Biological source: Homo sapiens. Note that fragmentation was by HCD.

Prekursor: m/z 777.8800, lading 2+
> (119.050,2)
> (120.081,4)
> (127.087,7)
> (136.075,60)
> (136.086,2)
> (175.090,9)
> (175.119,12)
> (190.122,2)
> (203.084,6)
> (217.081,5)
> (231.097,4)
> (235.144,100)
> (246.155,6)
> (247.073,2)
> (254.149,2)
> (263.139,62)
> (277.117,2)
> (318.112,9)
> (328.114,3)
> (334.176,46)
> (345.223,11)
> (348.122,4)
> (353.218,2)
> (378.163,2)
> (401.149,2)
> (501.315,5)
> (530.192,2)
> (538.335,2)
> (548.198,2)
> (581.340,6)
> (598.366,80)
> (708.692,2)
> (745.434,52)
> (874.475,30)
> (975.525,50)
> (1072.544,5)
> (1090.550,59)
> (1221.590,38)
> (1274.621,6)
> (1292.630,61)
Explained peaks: 175.119 (y1) | 246.155 (y2) | 345.223 (y3) | 501.315 (y5) | 598.366 (y6) | 745.434 (y7) | 874.475 (y8) | 975.525 (y9) | 1090.550 (y10) | 1221.590 (y11) | 1292.630 (y12) | 263.139 (b2) | 334.176 (b3) | 581.340 (y6-NH3) | 1072.544 (y10-H2O) | 1274.621 (y12-H2O) | 235.144 (a2) | 175.090 (int(AM-CO)) | 203.084 (int(AM)) | 217.081 (int(DT)) | 231.097 (int(TE)) | 247.073 (int(MD)) | 254.149 (int(PGV)) | 277.117 (int(EF)) | 318.112 (int(AMD)) | 348.122 (int(MDT)) | 353.218 (int(PGVV)) | 378.163 (int(TEF)) | 120.081 (F immonium) | 136.075 (Y immonium)
Candidates:
1. YVAMDTEFPGVVAR (confidence 90%)
PTMs: none
Formula: C70H107N17O21S
Mass error: -6.0 ppm
Backbone bonds with an ion: 11 of 13
Protein's organism: Homo sapiens
Residues whose order the peaks leave open: Y1-V2, G10-V11